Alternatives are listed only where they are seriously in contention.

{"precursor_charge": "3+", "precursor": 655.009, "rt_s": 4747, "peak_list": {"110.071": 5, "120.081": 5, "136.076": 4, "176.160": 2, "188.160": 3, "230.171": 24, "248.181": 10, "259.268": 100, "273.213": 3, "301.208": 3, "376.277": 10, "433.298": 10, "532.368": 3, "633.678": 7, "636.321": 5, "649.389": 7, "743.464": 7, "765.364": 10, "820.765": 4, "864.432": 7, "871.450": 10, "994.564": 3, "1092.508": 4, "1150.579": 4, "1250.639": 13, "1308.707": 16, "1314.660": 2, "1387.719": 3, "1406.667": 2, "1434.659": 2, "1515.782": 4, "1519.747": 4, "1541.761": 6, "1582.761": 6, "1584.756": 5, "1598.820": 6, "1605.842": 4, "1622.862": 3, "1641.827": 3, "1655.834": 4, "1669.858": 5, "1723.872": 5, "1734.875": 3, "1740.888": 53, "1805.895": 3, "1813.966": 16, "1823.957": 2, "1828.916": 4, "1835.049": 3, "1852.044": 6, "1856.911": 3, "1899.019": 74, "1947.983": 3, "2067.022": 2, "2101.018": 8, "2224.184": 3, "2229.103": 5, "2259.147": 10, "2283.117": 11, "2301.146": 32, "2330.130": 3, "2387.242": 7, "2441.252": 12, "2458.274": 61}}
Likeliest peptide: no peptide assigned
Measured neutral mass: 1962.005 Da

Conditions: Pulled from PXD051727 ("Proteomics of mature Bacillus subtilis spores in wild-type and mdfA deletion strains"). The sample was prepared from Bacillus subtilis PY79. Experimental condition: strain: PY79; material: mature spores; extract: high pH reversed-phase peptide fraction; fraction: 6. enzyme=trypsin. For these measurements the instrument was Orbitrap Fusion.